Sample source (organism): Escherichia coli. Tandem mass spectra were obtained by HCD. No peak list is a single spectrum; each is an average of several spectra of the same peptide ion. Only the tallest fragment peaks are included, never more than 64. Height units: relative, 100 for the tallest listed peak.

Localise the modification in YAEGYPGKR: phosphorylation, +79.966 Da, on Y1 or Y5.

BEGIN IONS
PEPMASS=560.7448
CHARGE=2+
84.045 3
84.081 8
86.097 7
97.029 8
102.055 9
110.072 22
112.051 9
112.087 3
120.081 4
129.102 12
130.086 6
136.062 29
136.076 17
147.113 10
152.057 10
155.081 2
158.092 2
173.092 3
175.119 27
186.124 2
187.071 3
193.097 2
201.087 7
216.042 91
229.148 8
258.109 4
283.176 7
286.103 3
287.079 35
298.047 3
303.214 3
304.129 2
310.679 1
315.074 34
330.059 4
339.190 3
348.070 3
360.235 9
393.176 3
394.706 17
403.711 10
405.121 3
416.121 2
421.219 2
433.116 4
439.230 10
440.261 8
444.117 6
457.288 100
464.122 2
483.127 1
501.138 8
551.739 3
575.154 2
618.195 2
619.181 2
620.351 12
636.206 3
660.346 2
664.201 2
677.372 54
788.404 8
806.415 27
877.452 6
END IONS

The site is Y1, and the peptide is written Y[+79.9663]AEGYPGKR. Placement on Y1 fits b2 at 315.074, y6 at 677.372 and y7 at 806.415; placement on Y5 does not.

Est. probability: 0.99
Assigned peaks: y1 175.119, y2 303.214, y3 360.235, y4 457.288, y4^2 229.148, y5 620.351, y5^2 310.679, y6 677.372, y6^2 339.190, y7 806.415, y7^2 403.711, y8 877.452, y8^2 439.230, b2 315.074, b3 444.117, b4 501.138, b5 664.201, y1-NH3 158.092, y4-NH3 440.261, y6-NH3 660.346, y7-H2O 788.404, y7-H2O^2 394.706, b4-H2O 483.127, a1 216.042, a2 287.079, a3 416.121, a5 636.206, precursor-H2O^2 551.739, internal PG 155.081, internal AE-CO 173.092, internal GK 186.124, internal EG 187.071, internal AE 201.087, internal AEG 258.109, internal PGK 283.176, imm(E-H2O) 84.045, imm(K-NH3) 84.081, imm(E) 102.055, imm(R-NH3) 112.087, imm(Y) 136.076